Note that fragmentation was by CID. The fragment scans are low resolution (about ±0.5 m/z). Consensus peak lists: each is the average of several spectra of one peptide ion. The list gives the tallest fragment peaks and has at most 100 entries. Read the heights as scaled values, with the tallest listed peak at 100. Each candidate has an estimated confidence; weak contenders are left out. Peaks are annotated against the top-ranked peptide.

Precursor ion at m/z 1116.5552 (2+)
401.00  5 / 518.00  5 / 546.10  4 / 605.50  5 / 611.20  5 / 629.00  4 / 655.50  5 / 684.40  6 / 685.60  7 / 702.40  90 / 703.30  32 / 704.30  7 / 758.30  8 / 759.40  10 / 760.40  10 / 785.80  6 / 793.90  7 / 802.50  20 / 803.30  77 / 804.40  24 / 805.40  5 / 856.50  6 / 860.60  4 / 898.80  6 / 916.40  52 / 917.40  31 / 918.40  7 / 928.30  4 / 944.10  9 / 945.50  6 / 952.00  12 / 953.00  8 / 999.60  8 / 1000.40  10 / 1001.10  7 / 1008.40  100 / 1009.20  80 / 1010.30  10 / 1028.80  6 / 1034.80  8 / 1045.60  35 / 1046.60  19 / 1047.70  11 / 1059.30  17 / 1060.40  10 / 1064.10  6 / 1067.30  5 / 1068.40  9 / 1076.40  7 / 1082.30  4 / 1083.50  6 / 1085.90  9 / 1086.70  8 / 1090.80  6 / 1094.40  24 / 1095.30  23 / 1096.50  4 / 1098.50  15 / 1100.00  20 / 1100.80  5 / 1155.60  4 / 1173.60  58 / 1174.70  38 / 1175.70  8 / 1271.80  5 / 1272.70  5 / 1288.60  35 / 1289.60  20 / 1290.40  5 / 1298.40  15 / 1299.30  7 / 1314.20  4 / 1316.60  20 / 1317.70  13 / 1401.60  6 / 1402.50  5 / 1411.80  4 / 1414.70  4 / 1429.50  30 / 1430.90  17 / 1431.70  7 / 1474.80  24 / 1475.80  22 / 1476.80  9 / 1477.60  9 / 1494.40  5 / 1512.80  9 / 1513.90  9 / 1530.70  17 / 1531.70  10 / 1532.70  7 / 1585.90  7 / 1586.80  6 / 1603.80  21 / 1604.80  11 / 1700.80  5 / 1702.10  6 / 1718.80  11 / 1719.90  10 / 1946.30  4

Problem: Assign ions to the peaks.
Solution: y17 2+ at 1008.40; y6 at 702.40; y7 at 803.30; y10 at 1173.60; y8 at 916.40; y10 M+1 at 1174.70; y9 at 1045.60; y11 at 1288.60; y6 M+1 at 703.30; y8 M+1 at 917.40; b12 at 1429.50; y7 M+1 at 804.40; y12 at 1474.80; y12 M+1 at 1475.80; y13 at 1603.80; y13 2+ at 802.50; y11 M+1 at 1289.60; b11 at 1316.60; y9 M+1 at 1046.60; b9 at 1059.30; b13 at 1530.70; b11 M+1 at 1317.70; y16 2+ at 952.00; y14 at 1718.80; y13 M+1 at 1604.80; b13 M+1 at 1531.70; b9 M+1 at 1060.40; y14 M+1 at 1719.90; b13-H2O at 1512.80; b13-H2O M+1 at 1513.90; y17-H2O 2+ at 999.60; b7 at 758.30; y6-H2O at 684.40; a12 at 1401.60; b6-H2O at 611.20; y5 at 605.50; b4 at 401.00; y14-H2O at 1700.80; b12-H2O at 1411.80; y10-H2O at 1155.60

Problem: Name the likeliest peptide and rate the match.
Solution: {"TDLALDEWDKEITPSTELR": "99%"}